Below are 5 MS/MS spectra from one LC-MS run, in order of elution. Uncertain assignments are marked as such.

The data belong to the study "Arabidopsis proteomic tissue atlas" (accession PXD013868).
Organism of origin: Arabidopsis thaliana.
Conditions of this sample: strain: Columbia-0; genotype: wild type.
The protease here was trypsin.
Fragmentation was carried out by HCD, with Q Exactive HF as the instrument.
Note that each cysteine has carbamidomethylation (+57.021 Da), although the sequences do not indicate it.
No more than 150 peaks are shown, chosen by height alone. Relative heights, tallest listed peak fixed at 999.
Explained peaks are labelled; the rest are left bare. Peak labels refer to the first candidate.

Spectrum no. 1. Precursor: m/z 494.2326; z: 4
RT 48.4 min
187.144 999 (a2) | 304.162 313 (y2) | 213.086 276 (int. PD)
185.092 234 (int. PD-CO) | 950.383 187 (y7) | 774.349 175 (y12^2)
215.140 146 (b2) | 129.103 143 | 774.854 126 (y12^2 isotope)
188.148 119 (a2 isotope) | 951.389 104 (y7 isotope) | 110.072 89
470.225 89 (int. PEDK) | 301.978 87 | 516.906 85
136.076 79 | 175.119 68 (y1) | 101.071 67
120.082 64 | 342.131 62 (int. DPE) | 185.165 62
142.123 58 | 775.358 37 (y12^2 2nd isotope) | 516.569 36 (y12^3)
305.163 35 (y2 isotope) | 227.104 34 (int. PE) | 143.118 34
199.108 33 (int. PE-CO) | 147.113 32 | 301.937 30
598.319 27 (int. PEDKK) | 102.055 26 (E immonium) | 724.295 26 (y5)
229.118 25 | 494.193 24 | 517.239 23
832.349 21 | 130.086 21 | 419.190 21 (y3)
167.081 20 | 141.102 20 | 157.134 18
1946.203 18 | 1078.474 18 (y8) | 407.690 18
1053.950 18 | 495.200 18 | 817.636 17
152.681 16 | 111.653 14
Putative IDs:
#1 TIPDPEDKKPEDW[Trp->Kynurenin]DER | very likely, 85%

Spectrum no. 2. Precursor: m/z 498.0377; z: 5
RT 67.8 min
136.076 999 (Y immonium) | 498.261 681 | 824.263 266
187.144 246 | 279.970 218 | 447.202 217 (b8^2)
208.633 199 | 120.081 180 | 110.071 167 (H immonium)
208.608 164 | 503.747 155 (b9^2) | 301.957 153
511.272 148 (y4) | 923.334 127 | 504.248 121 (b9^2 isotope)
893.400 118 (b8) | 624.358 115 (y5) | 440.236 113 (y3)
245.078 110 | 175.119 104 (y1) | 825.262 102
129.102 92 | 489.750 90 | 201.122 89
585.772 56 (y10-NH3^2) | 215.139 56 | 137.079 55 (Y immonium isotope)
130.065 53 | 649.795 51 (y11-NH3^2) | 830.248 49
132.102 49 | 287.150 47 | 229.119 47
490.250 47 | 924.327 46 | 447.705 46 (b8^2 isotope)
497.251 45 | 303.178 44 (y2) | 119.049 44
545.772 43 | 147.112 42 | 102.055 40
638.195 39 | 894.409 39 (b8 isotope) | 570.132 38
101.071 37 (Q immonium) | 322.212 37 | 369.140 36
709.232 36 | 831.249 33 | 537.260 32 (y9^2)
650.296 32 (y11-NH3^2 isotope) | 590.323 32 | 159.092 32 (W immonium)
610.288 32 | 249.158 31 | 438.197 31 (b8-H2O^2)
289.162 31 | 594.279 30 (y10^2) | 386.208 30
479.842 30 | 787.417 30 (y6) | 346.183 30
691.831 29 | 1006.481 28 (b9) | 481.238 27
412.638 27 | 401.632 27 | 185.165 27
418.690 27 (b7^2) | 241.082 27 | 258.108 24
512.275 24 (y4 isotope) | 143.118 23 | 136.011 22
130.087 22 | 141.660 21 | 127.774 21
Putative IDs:
#1 HRGPDWSGLYQNGDNYLAHQR picked at isotope +2 | very likely, 85%
#2 HRGPDWSGLYQ[Deamidated]NGDNYLAHQR picked at isotope +1 | long shot, 10%
Either deamidation, or the instrument picked a heavier isotope.

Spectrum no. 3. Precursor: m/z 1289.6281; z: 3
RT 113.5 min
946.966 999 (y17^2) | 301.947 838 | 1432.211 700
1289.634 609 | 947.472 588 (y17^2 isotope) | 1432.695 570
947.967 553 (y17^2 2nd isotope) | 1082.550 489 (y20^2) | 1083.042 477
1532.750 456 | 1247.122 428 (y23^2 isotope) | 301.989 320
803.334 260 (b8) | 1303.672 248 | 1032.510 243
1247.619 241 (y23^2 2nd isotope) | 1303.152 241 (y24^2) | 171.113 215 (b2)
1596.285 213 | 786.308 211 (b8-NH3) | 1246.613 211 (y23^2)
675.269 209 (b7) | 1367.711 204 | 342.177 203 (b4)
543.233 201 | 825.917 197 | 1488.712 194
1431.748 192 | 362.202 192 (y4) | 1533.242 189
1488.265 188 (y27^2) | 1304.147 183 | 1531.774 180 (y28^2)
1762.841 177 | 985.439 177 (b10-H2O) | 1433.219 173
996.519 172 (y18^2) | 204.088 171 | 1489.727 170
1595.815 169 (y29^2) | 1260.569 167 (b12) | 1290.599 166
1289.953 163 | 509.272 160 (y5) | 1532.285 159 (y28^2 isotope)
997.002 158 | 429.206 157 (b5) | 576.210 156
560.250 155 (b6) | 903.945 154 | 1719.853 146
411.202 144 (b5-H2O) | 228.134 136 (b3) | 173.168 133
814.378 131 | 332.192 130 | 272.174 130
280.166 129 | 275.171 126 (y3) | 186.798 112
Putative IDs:
#1 VAGNSMDQSIEQLNDVTAVSGVNLREEEEQLFSGAK picked at isotope +2 | likely, 80%

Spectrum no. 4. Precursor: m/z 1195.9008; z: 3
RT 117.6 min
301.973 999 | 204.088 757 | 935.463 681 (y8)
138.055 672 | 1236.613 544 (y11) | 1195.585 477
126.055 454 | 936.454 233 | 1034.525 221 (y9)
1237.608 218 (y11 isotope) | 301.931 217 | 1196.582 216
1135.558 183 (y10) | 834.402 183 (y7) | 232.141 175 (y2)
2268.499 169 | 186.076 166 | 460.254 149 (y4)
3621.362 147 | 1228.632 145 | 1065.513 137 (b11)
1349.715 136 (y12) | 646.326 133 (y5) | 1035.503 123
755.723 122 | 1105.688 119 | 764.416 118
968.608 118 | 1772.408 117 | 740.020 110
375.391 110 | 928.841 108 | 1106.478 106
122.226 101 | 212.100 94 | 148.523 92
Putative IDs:
#1 HTGPGVLSMANSGEDTNGSQFFITTVTTSWLDGR picked at isotope +2 | likely, 75%
#2 HTGPGVLSMANSGEDTN[Deamidated]GSQFFITTVTTSWLDGR picked at isotope +1 | long shot, 15%
Either deamidation, or the instrument picked a heavier isotope.

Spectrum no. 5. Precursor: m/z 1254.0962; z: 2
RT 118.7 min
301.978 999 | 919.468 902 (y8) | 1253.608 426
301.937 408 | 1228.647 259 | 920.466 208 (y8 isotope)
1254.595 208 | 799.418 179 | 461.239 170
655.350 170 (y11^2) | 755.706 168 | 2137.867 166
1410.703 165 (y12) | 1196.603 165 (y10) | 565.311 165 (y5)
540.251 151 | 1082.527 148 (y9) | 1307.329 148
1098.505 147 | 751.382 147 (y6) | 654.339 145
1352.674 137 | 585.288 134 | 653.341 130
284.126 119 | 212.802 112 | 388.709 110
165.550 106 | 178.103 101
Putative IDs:
#1 LASCFLDSMATLNYPAWGYGLR picked at isotope +1 | very likely, 90%